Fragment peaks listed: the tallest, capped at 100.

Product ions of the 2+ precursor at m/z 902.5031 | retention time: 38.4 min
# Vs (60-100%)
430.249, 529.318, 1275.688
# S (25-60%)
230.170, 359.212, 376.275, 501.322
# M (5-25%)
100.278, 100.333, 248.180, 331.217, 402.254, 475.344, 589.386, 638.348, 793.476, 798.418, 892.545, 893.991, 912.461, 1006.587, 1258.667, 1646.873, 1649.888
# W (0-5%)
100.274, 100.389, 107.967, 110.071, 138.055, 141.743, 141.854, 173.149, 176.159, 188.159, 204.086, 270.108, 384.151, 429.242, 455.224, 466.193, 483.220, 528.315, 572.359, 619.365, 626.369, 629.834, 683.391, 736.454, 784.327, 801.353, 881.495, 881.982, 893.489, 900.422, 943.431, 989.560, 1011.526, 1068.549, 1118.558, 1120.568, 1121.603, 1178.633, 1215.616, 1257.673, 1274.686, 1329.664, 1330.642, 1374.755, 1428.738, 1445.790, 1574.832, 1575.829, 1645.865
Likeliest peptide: (tmt)-EAVPGDNVGFNVK(tmt) - confident, 99%
Modified residues: a TMT 6/10/11-plex tag on the N-terminus and a TMT 6/10/11-plex tag on K13
Chemical formula: C75[13C]8H132N18[15N]2O24
Calculated monoisotopic mass: 1802.9932 Da
Matched intensity: 83%
Cleavages seen: 12 of 12
Peptide ends: one end was not made by the enzyme
Peak labels: 376.275 [y1+], 475.344 [y2+], 589.386 [y3+], 736.454 [y4+], 793.476 [y5+], 892.545 [y6+], 1006.587 [y7+], 1178.633 [y9+], 1275.688 [y10+], 638.348 [y10++], 1374.755 [y11+], 1445.790 [y12+], 359.212 [b1+], 430.249 [b2+], 529.318 [b3+], 626.369 [b4+], 683.391 [b5+], 798.418 [b6+], 912.461 [b7+], 1011.526 [b8+], 1068.549 [b9+], 1215.616 [b10+], 1329.664 [b11+], 1428.738 [b12+], 572.359 [y3-NH3+], 989.560 [y7-NH3+], 1257.673 [y10-H2O+], 1258.667 [y10-NH3+], 629.834 [y10-NH3++], 331.217 [a1+], 402.254 [a2+], 501.322 [a3+], 893.489 [precursor-H2O++], 893.991 [precursor-NH3++], 270.108 [internal-PGD], 384.151 [internal-PGDN], 483.220 [internal-PGDNV], 230.170 [cleaved tag]

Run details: Organism of origin: Eriocheir sinensis. Enzyme: trypsin. Tandem mass spectra were obtained on Q Exactive HF by means of HCD fragmentation.